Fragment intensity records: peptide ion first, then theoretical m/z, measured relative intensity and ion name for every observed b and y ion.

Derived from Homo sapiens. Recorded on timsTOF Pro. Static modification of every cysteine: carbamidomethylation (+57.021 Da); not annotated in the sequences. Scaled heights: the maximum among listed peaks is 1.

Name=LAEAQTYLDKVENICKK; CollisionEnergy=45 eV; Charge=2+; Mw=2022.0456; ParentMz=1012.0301
| m/z | intensité | attribution |
| :--- | :--- | :--- |
| 275.208 | 1.00 | y2 |
| 314.171 | 0.11 | b3 |
| 435.238 | 0.24 | y3 |
| 548.323 | 0.68 | y4 |
| 614.314 | 0.30 | b6 |
| 662.365 | 0.24 | y5 |
| 777.378 | 0.22 | b7 |
| 791.408 | 0.41 | y6 |
| 890.462 | 0.10 | b8 |
| 890.476 | 0.64 | y7 |
| 1005.489 | 0.10 | b9 |
| 1018.571 | 0.47 | y8 |
| 1246.682 | 0.11 | y10 |

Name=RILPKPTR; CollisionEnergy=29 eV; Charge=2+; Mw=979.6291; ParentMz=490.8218
| m/z | intensité | attribution |
| :--- | :--- | :--- |
| 276.167 | 1.00 | y2 |
| 373.219 | 0.38 | y3 |
| 383.277 | 0.85 | b3 |
| 480.329 | 0.24 | b4 |
| 501.314 | 0.40 | y4 |
| 598.367 | 0.68 | y5 |
| 608.424 | 0.41 | b5 |
| 705.477 | 0.08 | b6 |
| 711.451 | 0.18 | y6 |
| 806.525 | 0.68 | b7 |
| 824.535 | 0.25 | y7 |

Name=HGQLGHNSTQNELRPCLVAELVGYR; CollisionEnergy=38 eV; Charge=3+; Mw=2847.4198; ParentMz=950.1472
| m/z | intensité | attribution |
| :--- | :--- | :--- |
| 323.146 | 0.78 | b3 |
| 436.230 | 0.91 | b4 |
| 493.252 | 1.00 | b5 |
| 607.356 | 0.16 | y5 |
| 630.311 | 0.46 | b6 |
| 959.004 | 0.16 | y16(2+) |
| 1053.044 | 0.81 | y18(2+) |
| 1178.595 | 0.33 | y20(2+) |
| 1207.106 | 0.76 | y21(2+) |
| 1263.648 | 0.15 | y22(2+) |
| 1327.677 | 0.57 | y23(2+) |

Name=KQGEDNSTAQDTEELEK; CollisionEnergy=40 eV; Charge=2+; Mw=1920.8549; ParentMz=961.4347
| m/z | intensité | attribution |
| :--- | :--- | :--- |
| 389.239 | 0.50 | y3 |
| 518.282 | 1.00 | y4 |
| 558.252 | 0.67 | b5 |
| 647.325 | 0.76 | y5 |
| 748.372 | 0.17 | y6 |
| 863.399 | 0.17 | y7 |
| 1059.470 | 0.48 | b10 |
| 1062.495 | 0.47 | y9 |
| 1163.543 | 0.19 | y10 |
| 1174.497 | 0.17 | b11 |
| 1479.645 | 0.47 | y13 |
| 1533.630 | 0.48 | b14 |

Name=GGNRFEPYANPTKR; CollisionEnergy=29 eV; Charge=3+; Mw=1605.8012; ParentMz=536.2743
| m/z | intensité | attribution |
| :--- | :--- | :--- |
| 251.161 | 0.25 | y4(2+) |
| 303.214 | 0.04 | y2 |
| 331.156 | 0.07 | b6(2+) |
| 379.683 | 0.28 | b7(2+) |
| 385.194 | 0.20 | b4 |
| 404.262 | 0.49 | y3 |
| 461.214 | 0.19 | b8(2+) |
| 473.759 | 0.05 | y8(2+) |
| 496.733 | 0.14 | b9(2+) |
| 501.314 | 1.00 | y4 |
| 532.263 | 0.34 | b5 |
| 615.357 | 0.24 | y5 |
| 661.305 | 0.67 | b6 |
| 686.394 | 0.45 | y6 |
| 689.865 | 0.15 | y11(2+) |
| 758.358 | 0.11 | b7 |
| 775.397 | 0.05 | y13(2+) |
| 849.458 | 0.18 | y7 |
| 921.421 | 0.09 | b8 |
| 946.510 | 0.07 | y8 |
| 992.458 | 0.11 | b9 |
| 1106.501 | 0.21 | b10 |

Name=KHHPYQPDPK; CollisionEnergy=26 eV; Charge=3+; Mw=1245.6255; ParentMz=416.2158
| m/z | intensité | attribution |
| :--- | :--- | :--- |
| 244.166 | 1.00 | y2 |
| 266.161 | 0.47 | b2 |
| 332.172 | 0.58 | b5(2+) |
| 396.201 | 0.43 | b6(2+) |
| 403.220 | 0.91 | b3 |
| 456.245 | 0.38 | y4 |
| 502.241 | 0.18 | b8(2+) |
| 663.336 | 0.77 | b5 |
| 747.367 | 0.08 | y6 |
| 791.395 | 0.46 | b6 |
| 844.420 | 0.12 | y7 |
| 981.479 | 0.33 | y8 |

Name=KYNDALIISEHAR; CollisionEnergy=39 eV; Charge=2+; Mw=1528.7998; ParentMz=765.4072
| m/z | intensité | attribution |
| :--- | :--- | :--- |
| 292.166 | 0.47 | b2 |
| 383.215 | 0.47 | y3 |
| 406.208 | 0.53 | b3 |
| 512.258 | 0.19 | y4 |
| 521.235 | 0.36 | b4 |
| 592.273 | 0.51 | b5 |
| 599.290 | 0.56 | y5 |
| 705.357 | 0.50 | b6 |
| 712.374 | 1.00 | y6 |
| 818.441 | 0.52 | b7 |
| 825.458 | 0.73 | y7 |
| 931.525 | 0.08 | b8 |
| 938.542 | 0.58 | y8 |
| 1009.579 | 0.28 | y9 |
| 1018.557 | 0.09 | b9 |
| 1124.606 | 0.35 | y10 |
| 1238.649 | 0.43 | y11 |
| 1401.712 | 0.18 | y12 |

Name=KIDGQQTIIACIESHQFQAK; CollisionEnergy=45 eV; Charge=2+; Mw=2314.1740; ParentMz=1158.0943
| m/z | intensité | attribution |
| :--- | :--- | :--- |
| 346.208 | 0.84 | y3 |
| 493.277 | 0.80 | y4 |
| 542.293 | 0.16 | b5 |
| 758.394 | 0.91 | y6 |
| 771.400 | 0.16 | b7 |
| 845.426 | 0.38 | y7 |
| 884.484 | 0.61 | b8 |
| 997.568 | 0.16 | b9 |
| 1068.605 | 1.00 | b10 |
| 1318.621 | 0.30 | y11 |

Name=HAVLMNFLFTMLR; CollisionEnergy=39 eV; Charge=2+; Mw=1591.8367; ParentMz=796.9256
| m/z | intensité | attribution |
| :--- | :--- | :--- |
| 209.103 | 0.98 | b2 |
| 308.172 | 0.81 | b3 |
| 419.243 | 0.60 | y3 |
| 421.256 | 0.37 | b4 |
| 520.291 | 0.30 | y4 |
| 552.296 | 0.48 | b5 |
| 666.339 | 0.42 | b6 |
| 667.360 | 1.00 | y5 |
| 780.444 | 0.27 | y6 |
| 813.408 | 0.37 | b7 |
| 926.492 | 0.13 | b8 |
| 927.512 | 0.14 | y7 |
| 1041.555 | 0.16 | y8 |
| 1172.595 | 0.33 | y9 |
| 1285.680 | 0.72 | y10 |
| 1384.748 | 0.59 | y11 |

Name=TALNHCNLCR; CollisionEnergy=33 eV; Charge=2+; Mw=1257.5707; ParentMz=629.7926
| m/z | intensité | attribution |
| :--- | :--- | :--- |
| 286.176 | 0.82 | b3 |
| 335.150 | 0.44 | y2 |
| 400.219 | 0.30 | b4 |
| 448.234 | 0.26 | y3 |
| 537.278 | 0.19 | b5 |
| 562.277 | 0.60 | y4 |
| 697.309 | 0.28 | b6 |
| 722.307 | 0.98 | y5 |
| 811.352 | 0.46 | b7 |
| 859.366 | 0.70 | y6 |
| 924.436 | 0.28 | b8 |
| 973.409 | 1.00 | y7 |
| 1086.493 | 0.10 | y8 |
| 1157.530 | 0.35 | y9 |

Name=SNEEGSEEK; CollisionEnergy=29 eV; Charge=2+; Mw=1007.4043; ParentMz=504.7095
| m/z | intensité | attribution |
| :--- | :--- | :--- |
| 405.198 | 0.59 | y3 |
| 460.167 | 0.36 | b4 |
| 492.230 | 0.19 | y4 |
| 549.251 | 1.00 | y5 |
| 678.294 | 0.44 | y6 |
| 807.337 | 0.94 | y7 |

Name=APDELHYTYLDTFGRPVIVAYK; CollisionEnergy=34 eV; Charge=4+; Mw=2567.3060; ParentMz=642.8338
| m/z | intensité | attribution |
| :--- | :--- | :--- |
| 284.124 | 0.37 | b3 |
| 310.176 | 0.64 | y2 |
| 381.213 | 0.88 | y3 |
| 395.247 | 0.31 | y7(2+) |
| 413.167 | 0.29 | b4 |
| 413.690 | 0.45 | b7(2+) |
| 464.214 | 0.14 | b8(2+) |
| 473.298 | 0.17 | y8(2+) |
| 480.282 | 0.72 | y4 |
| 501.808 | 0.56 | y9(2+) |
| 526.251 | 0.45 | b5 |
| 545.746 | 0.19 | b9(2+) |
| 575.343 | 0.50 | y10(2+) |
| 593.366 | 0.35 | y5 |
| 625.866 | 0.69 | y11(2+) |
| 663.310 | 0.34 | b6 |
| 683.380 | 0.72 | y12(2+) |
| 692.434 | 0.24 | y6 |
| 739.922 | 1.00 | y13(2+) |
| 789.487 | 0.18 | y7 |
| 812.370 | 0.24 | b14(2+) |
| 821.454 | 0.87 | y14(2+) |
| 826.373 | 0.34 | b7 |
| 871.977 | 0.52 | y15(2+) |
| 927.421 | 0.07 | b8 |
| 938.947 | 0.20 | b16(2+) |
| 945.588 | 0.07 | y8 |
| 953.509 | 0.52 | y16(2+) |
| 1002.609 | 0.37 | y9 |
| 1022.039 | 0.30 | y17(2+) |
| 1094.557 | 0.37 | b19(2+) |
| 1203.568 | 0.20 | b10 |
| 1250.726 | 0.14 | y11 |
| 1641.900 | 0.16 | y14 |

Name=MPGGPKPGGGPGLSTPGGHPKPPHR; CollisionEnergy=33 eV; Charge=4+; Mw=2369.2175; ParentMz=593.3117
| m/z | intensité | attribution |
| :--- | :--- | :--- |
| 286.122 | 0.13 | b3 |
| 312.178 | 0.16 | y2 |
| 333.176 | 0.04 | b7(2+) |
| 343.143 | 0.12 | b4 |
| 366.219 | 0.07 | y6(2+) |
| 409.231 | 0.32 | y3 |
| 434.749 | 0.22 | y7(2+) |
| 440.196 | 0.13 | b5 |
| 491.770 | 0.18 | y9(2+) |
| 495.745 | 0.13 | b12(2+) |
| 506.283 | 0.98 | y4 |
| 540.297 | 0.73 | y10(2+) |
| 552.287 | 0.06 | b13(2+) |
| 568.291 | 0.11 | b6 |
| 590.820 | 0.41 | y11(2+) |
| 634.336 | 0.24 | y12(2+) |
| 634.378 | 0.43 | y5 |
| 665.344 | 0.16 | b7 |
| 690.878 | 0.15 | y13(2+) |
| 719.389 | 0.21 | y14(2+) |
| 722.365 | 0.08 | b8 |
| 723.364 | 0.07 | b17(2+) |
| 731.431 | 1.00 | y6 |
| 767.916 | 0.24 | y15(2+) |
| 779.387 | 0.13 | b9 |
| 796.426 | 0.16 | y16(2+) |
| 824.937 | 0.17 | y17(2+) |
| 836.408 | 0.17 | b10 |
| 853.448 | 0.10 | y18(2+) |
| 868.490 | 0.11 | y7 |
| 901.974 | 0.18 | y19(2+) |
| 925.511 | 0.09 | y8 |
| 982.533 | 0.12 | y9 |
| 990.483 | 0.04 | b12 |
| 1071.569 | 0.09 | y23(2+) |
| 1079.586 | 0.25 | y10 |
| 1103.567 | 0.18 | b13 |

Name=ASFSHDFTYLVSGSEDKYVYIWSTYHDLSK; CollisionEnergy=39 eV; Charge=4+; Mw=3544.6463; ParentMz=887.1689
| m/z | intensité | attribution |
| :--- | :--- | :--- |
| 234.145 | 0.20 | y2 |
| 300.161 | 0.35 | y5(2+) |
| 347.229 | 0.18 | y3 |
| 381.693 | 0.90 | y6(2+) |
| 432.217 | 1.00 | y7(2+) |
| 462.256 | 0.20 | y4 |
| 475.733 | 0.39 | y8(2+) |
| 528.725 | 0.66 | b9(2+) |
| 530.236 | 0.52 | b5 |
| 568.772 | 0.18 | y9(2+) |
| 585.267 | 0.82 | b10(2+) |
| 599.315 | 0.55 | y5 |
| 625.314 | 0.25 | y10(2+) |
| 634.801 | 0.34 | b11(2+) |
| 645.263 | 0.46 | b6 |
| 678.317 | 0.30 | b12(2+) |
| 706.846 | 0.33 | y11(2+) |
| 756.380 | 0.47 | y12(2+) |
| 762.378 | 0.30 | y6 |
| 792.331 | 0.39 | b7 |
| 863.426 | 0.49 | y7 |
| 893.379 | 0.33 | b8 |
| 901.959 | 0.53 | y14(2+) |
| 936.426 | 0.09 | b17(2+) |
| 950.458 | 0.46 | y8 |
| 959.473 | 0.18 | y15(2+) |
| 1017.958 | 0.50 | b18(2+) |
| 1056.442 | 0.76 | b9 |
| 1067.492 | 0.51 | b19(2+) |
| 1067.510 | 0.66 | y17(2+) |
| 1096.021 | 0.22 | y18(2+) |
| 1136.537 | 0.37 | y9 |
| 1139.537 | 0.38 | y19(2+) |
| 1149.023 | 0.41 | b20(2+) |
| 1169.526 | 0.46 | b10 |
| 1189.071 | 0.42 | y20(2+) |
| 1205.566 | 0.22 | b21(2+) |
| 1245.613 | 0.32 | y21(2+) |
| 1249.621 | 0.11 | y10 |
| 1268.595 | 0.46 | b11 |
| 1327.145 | 0.10 | y22(2+) |
| 1628.723 | 0.29 | b15 |